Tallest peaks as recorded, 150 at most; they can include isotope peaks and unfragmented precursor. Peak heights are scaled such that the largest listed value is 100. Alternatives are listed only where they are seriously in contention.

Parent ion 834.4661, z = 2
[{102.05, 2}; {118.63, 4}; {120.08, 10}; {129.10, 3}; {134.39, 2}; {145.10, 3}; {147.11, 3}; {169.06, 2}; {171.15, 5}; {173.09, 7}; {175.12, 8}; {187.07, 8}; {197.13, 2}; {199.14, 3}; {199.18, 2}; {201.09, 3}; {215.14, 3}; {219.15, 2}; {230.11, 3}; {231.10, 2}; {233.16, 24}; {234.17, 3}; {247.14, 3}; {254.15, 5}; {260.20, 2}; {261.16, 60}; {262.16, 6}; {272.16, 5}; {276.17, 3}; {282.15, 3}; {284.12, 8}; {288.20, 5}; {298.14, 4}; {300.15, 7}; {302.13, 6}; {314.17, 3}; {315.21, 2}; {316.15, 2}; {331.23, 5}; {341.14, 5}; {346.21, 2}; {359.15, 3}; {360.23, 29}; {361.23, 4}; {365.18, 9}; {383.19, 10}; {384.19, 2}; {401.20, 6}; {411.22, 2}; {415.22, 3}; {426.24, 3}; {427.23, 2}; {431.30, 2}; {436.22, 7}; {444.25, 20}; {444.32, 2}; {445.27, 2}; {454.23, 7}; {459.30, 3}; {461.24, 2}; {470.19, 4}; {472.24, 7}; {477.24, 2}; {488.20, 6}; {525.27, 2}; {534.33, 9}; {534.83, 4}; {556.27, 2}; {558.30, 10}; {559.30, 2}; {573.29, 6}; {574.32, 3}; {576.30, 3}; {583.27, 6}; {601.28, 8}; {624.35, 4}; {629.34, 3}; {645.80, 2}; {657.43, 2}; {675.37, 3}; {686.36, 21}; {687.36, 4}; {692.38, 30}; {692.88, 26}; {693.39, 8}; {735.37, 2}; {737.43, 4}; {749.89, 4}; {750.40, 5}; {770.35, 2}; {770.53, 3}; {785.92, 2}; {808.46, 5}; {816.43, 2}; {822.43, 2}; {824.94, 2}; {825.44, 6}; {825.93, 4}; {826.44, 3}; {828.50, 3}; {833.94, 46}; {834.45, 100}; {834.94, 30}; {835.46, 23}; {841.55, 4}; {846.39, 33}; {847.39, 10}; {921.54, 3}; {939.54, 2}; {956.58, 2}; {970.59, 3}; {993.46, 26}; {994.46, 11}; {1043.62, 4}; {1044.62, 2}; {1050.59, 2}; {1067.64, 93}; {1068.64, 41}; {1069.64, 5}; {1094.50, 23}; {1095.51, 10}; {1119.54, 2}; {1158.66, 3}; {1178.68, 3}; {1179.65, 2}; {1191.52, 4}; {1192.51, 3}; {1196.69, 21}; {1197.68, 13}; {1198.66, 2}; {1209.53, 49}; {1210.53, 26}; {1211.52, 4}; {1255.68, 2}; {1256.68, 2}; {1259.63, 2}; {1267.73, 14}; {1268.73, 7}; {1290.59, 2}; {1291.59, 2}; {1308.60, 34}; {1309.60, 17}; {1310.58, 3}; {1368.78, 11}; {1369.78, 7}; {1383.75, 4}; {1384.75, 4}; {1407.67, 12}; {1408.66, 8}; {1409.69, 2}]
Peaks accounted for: 102.05: a1, 129.10: y1-H2O, 147.11: y1, 169.06: b2-H2O, 187.07: b2, 260.20: y2, 272.16: a3, 282.15: b3-H2O, 284.12: int(TAE-H2O), 298.14: int(AEP), 300.15: b3, 302.13: int(TAE), 314.17: int(EAL), 331.23: y3, 383.19: b4-H2O, 401.20: b4, 411.22: int(PEAL), 415.22: int(ITAE), 444.32: y4, 454.23: b5-H2O, 472.24: b5, 525.27: int(PEALN), 534.33: y10²⁺, 534.83: y10²⁺ 13C, 573.29: a6, 583.27: b6-H2O, 601.28: b6, 657.43: y6, 841.55: y8, 970.59: y9, 1067.64: y10, 1068.64: y10 13C, 1069.64: y10 13C2, 1178.68: y11-H2O, 1179.65: y11-NH3, 1196.69: y11, 1197.68: y11 13C, 1267.73: y12, 1268.73: y12 13C, 1368.78: y13, 1369.78: y13 13C
Proposed peptide: EGITAEPEALNVIALK 99%
Modified residues: none | Mass error: +2.1 ppm | Stretches of unproven order: E1-G2, A9-L10, N11-V12
Probably co-isolated: LFVVDTFC(+57.02)GANPATR, charge 2, m/z 834.41; its peaks: 175.12: y1, 261.16: b2, 276.17: y2, 360.23: b3, 444.25: y4, 459.30: b4, 558.30: y5, 574.32: b5, 675.37: b6, 686.36: y7, 846.39: y8, 993.46: y9, 1094.50: y10, 1209.53: y11, 1308.60: y12, 1407.67: y13

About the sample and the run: Cleaved with trypsin. Acquisition: HCD on Orbitrap Exploris 480.